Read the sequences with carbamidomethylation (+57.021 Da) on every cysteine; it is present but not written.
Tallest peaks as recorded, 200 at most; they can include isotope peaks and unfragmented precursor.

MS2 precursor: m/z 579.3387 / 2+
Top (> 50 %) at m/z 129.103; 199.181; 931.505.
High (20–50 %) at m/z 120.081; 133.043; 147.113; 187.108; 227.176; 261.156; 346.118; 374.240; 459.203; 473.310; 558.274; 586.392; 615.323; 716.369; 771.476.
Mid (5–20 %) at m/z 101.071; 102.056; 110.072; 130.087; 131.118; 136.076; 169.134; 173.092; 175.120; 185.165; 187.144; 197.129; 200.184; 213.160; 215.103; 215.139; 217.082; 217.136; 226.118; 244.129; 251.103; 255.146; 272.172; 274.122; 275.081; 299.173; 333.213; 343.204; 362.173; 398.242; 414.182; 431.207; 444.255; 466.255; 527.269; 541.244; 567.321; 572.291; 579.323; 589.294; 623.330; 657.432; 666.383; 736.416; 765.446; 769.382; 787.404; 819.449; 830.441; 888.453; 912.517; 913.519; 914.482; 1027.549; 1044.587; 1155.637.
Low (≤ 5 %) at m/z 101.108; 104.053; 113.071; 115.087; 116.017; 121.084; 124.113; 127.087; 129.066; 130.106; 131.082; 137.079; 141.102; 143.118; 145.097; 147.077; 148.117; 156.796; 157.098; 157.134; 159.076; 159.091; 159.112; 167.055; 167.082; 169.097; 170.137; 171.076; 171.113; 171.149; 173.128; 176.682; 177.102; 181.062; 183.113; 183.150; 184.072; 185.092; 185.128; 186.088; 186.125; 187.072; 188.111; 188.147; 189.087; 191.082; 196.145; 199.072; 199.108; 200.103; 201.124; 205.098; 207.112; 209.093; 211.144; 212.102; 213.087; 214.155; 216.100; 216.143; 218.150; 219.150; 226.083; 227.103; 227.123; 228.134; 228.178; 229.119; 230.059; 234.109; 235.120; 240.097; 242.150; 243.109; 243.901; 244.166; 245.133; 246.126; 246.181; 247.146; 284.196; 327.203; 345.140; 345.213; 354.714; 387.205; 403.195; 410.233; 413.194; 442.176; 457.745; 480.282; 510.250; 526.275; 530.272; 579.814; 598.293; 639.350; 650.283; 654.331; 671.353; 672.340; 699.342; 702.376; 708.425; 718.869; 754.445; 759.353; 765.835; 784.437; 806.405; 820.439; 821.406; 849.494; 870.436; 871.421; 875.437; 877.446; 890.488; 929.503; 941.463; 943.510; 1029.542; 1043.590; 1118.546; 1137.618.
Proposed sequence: ILCNALVLNK
Confidence: high, 99%
Also possible: none found
Mods: only the fixed ones; Formula: C51H92N14O14S; Calculated monoisotopic mass: 1156.6638 Da; Error: -0.8 ppm; Share of listed intensity explained: 45%; Taxon: Trypanosoma brucei
Identified fragments: a2 199.181, y1-H2O 129.103, y8 931.505, y1 147.113, y7 771.476, y3 374.240, b2 227.176, C(cam) immonium 133.043, y2 261.156, int LCNA 459.203, int CNA 346.118, y4 473.310, y5 586.392, y1-NH3 130.087, y9 1044.587, y6 657.432, y2-NH3 244.129, y8-NH3 914.482, a2 M+1 200.184, int NAL 299.173, int NALV 398.242, y8++ 466.255, b5 572.291, b3 387.205, y1-H2O M+1 130.106, int ALV 284.196, b2 M+1 228.178, K immonium 101.108, y8-NH3++ 457.745, int VLN 327.203, y7-NH3 754.445, y2-NH3 M+1 245.133, b7 784.437, y1 M+1 148.117

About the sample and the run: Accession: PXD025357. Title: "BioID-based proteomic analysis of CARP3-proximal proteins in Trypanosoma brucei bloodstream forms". The sample under study is from Trypanosoma brucei. Sample details: material: cells; time: bloodstream form. Proteolytic enzyme: trypsin. The instrument used was Q Exactive. These are deconvoluted peaks, so an ion of higher charge, the precursor included, can appear at its 1+ m/z.